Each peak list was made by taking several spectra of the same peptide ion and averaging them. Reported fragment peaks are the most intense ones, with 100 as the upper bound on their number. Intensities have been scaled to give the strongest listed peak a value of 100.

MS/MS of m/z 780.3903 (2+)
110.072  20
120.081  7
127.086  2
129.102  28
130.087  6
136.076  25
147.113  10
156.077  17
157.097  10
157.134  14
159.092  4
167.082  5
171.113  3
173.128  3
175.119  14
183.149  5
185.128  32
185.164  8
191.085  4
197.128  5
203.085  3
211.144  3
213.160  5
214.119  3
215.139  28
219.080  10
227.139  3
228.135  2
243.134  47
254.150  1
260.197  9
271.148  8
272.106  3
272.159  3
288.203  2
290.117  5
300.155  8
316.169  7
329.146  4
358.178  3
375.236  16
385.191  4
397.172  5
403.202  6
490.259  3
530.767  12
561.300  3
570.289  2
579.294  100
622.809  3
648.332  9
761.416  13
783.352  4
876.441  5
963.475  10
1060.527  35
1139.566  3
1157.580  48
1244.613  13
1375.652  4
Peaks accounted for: 175.12 [y1] | 288.20 [y2] | 375.24 [y3] | 490.26 [y4] | 561.30 [y5] | 648.33 [y6] | 761.42 [y7] | 876.44 [y8] | 963.48 [y9] | 1060.53 [y10] | 530.77 [y10^2] | 1157.58 [y11] | 579.29 [y11^2] | 1244.61 [y12] | 622.81 [y12^2] | 1375.65 [y13] | 185.13 [b2] | 316.17 [b3] | 403.20 [b4] | 1139.57 [y11-H2O] | 570.29 [y11-H2O^2] | 385.19 [b4-H2O] | 157.13 [a2] | 191.09 [internal MS-CO] | 203.09 [internal AM] | 219.08 [internal MS] | 254.15 [internal LSA-H2O] | 272.11 [internal AMS-H2O] | 272.16 [internal LSA] | 290.12 [internal AMS] | 397.17 [internal PPSD]
Match: IAMSPPSDLSADSIR [confident, 99%]
Modified residues: none
Formula: C65H110N18O24S
Matched intensity: 58%
Taxon: Escherichia coli
Order not shown by the fragments: I1-A2

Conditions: The sample was prepared from Escherichia coli. Fragmentation type: HCD.